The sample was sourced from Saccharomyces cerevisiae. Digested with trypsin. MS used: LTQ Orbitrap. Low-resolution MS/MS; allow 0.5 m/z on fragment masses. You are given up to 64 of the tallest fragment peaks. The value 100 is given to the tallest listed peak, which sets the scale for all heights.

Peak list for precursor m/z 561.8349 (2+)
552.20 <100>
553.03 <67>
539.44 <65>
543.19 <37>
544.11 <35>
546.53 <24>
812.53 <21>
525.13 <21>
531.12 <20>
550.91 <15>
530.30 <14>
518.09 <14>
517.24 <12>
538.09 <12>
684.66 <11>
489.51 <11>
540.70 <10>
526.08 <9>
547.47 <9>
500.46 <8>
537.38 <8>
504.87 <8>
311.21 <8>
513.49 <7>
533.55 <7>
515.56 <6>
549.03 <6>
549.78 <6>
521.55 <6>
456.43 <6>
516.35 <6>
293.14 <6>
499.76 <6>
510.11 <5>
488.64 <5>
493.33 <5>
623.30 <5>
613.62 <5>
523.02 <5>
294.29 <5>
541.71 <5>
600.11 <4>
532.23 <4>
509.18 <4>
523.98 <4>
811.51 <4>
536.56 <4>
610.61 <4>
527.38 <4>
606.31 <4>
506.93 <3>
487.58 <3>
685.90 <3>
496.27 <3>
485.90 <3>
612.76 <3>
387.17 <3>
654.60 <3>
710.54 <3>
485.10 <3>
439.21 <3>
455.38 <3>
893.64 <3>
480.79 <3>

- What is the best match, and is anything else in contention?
  NPVQAISLFK[+6.0201]
Match confidence: 99%
Competing matches: -

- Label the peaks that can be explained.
  * 293.14 = b3-H2O
* 311.21 = b3
* 439.21 = b4
* 493.33 = b5-NH3
* 500.46 = y4
* 606.31 = b6-NH3
* 613.62 = y5
* 623.30 = b6
* 684.66 = y6
* 710.54 = b7
* 812.53 = y7
* 893.64 = y8-H2O

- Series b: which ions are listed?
  b3, b4, b6 and b7.

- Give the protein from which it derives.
  Heme A synthase COX15 (COX15, P40086), residues 272 to 281.